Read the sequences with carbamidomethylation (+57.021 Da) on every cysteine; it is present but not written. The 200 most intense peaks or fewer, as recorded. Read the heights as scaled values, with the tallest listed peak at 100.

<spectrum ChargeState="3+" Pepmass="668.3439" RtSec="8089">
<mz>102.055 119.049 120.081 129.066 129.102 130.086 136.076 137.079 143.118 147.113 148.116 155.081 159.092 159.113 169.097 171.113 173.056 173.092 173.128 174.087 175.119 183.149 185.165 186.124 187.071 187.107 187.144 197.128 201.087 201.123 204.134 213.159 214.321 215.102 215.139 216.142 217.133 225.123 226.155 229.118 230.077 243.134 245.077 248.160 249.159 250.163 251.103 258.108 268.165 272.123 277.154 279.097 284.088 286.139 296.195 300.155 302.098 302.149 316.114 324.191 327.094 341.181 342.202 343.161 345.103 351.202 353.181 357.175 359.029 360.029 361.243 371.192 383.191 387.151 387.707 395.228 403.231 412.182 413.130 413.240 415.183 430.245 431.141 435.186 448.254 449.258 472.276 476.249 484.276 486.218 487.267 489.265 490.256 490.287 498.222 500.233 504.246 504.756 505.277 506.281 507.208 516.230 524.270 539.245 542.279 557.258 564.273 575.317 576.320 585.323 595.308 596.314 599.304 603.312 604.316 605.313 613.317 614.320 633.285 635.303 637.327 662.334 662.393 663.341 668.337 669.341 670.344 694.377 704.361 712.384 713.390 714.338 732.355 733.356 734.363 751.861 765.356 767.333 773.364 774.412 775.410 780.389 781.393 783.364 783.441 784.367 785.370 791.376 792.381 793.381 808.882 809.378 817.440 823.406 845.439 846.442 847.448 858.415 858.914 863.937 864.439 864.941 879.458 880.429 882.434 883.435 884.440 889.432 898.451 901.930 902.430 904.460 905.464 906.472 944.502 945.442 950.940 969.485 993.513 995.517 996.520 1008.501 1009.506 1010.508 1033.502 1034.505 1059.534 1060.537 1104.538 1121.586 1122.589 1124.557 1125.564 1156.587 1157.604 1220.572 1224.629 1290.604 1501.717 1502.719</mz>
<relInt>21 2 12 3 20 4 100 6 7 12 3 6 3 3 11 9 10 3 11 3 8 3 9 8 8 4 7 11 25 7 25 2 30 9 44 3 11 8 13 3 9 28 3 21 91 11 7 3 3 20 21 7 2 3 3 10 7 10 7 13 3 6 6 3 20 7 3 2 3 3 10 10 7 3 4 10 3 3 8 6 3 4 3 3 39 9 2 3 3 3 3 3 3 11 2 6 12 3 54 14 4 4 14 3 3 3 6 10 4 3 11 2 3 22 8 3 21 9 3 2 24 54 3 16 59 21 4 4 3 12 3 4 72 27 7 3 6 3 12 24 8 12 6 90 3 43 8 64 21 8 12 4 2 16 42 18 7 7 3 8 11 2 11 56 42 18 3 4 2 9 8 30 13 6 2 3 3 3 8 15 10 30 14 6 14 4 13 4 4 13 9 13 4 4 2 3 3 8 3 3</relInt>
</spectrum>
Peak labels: 147.113: y1; 204.134: y2; 351.202: y3; 448.254: y4; 505.277: y5; 783.364: y7; 882.434: y8; 995.517: y9; 1124.557: y10; 1501.717: y13; 863.937: y15++; 277.154: b2; 780.389: b6; 879.458: b7; 1008.501: b8; 504.756: b8++; 1121.586: b9; 129.102: y1-H2O; 130.086: y1-NH3; 186.124: y2-H2O; 187.107: y2-NH3; 430.245: y4-H2O; 765.356: y7-H2O; 603.312: y11-H2O++; 249.159: a2; 662.334: p-H2O+++; 668.337: p+++; 302.149: internal GPF; 324.191: internal VEL-H2O; 341.181: internal PKD; 342.202: internal VEL; 435.186: internal VDYG; 504.246: internal PKDY; 507.208: internal DYVE; 732.355: internal PKDYVE; 102.055: immonium E; 120.081: immonium F; 136.076: immonium Y; 137.079: immonium Y isotope; 148.116: y1 isotope; 250.163: a2 isotope; 449.258: y4 isotope; 506.281: y5 isotope; 733.356: internal PKDYVE isotope; 734.363: internal PKDYVE 2nd isotope; 781.393: b6 isotope; 784.367: y7 isotope; 785.370: y7 2nd isotope; 864.439: y15++ isotope; 864.941: y15++ 2nd isotope; 883.435: y8 isotope; 884.440: y8 2nd isotope; 996.520: y9 isotope; 1009.506: b8 isotope; 1010.508: b8 2nd isotope; 1122.589: b9 isotope; 1125.564: y10 isotope; 1502.719: y13 isotope
Sequences that fit:
- YLPKDYVELVDYGPFGK: 0.99
Modified residues: none
Intensity explained: 48%
Backbone bonds with an ion: 12 of 16
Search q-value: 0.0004
Residues the ladder does not order: Y1-L2, P3-K4, D5-Y6, D11-Y12

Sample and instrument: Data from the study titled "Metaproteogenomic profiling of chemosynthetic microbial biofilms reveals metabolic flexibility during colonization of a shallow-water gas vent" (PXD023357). Sample details: organism: microbial mat metagenome (Epsilon- and Gammaproteobacteria); material: filamentous microbial biofilm; setting: shallow-water marine gas vent, about 3 m depth; extract: total protein, Laemmli buffer and urea, in-gel trypsin digest; method: label-free nanoLC-MS/MS, C18, Q Exactive HF, data-dependent acquisition. Protein digestion was performed with trypsin.